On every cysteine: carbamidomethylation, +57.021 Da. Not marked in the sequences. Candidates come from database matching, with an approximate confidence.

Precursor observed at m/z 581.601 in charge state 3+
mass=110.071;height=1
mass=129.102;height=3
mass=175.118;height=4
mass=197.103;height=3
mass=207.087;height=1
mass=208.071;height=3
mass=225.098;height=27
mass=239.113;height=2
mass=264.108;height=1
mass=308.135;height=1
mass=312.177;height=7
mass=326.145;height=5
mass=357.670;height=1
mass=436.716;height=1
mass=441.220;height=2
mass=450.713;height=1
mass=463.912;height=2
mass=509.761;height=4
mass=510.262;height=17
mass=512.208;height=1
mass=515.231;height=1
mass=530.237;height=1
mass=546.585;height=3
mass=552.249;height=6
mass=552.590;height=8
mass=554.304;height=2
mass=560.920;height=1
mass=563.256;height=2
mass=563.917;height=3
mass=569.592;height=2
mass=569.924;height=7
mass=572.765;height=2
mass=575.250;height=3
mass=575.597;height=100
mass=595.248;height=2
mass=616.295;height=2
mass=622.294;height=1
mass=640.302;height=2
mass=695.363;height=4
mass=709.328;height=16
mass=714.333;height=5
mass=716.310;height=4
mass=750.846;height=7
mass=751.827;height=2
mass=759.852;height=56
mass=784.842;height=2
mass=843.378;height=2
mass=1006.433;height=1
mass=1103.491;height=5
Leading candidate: SHTGEKPYECLEHR
Probability: 0.99
Mods: only the fixed ones
Formula: C73H111N23O25S
Explained intensity: 82%
Bond coverage: 12 of 13
Neutral mass: 1741.781 Da
Fragment matches: 575.60 (precursor-H2O+++) | 759.85 (y(12)++) | 225.10 (b(2)+) | 709.33 (y(11)++) | 552.59 (y(13)+++) | 750.85 (y(12)-H2O++) | 312.18 (y(2)+) | 552.25 (y(8)++) | 1103.49 (y(8)+) | 714.33 (y(5)+) | 326.15 (b(3)+) | 716.31 (b(12)++) | 175.12 (y(1)+) | 197.10 (a(2)+) | 616.30 (y(9)++) | 441.22 (y(3)+) | 554.30 (y(4)+) | 239.11 (HT internal) | 595.25 (b(10)++) | 784.84 (b(13)++) | 843.38 (y(6)+) | 640.30 (b(6)+) | 515.23 (b(9)++) | 450.71 (b(8)++) | 1006.43 (y(7)+) | 512.21 (b(5)+) | 308.14 (b(3)-H2O+) | 110.07 (Imm-H) | 357.67 (y(5)++) | 207.09 (b(2)-H2O+) | 622.29 (b(6)-H2O+)

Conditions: Recorded for this sample: run type: standard. Fragmentation = HCD. No biological sample was used; the peptides were synthesised.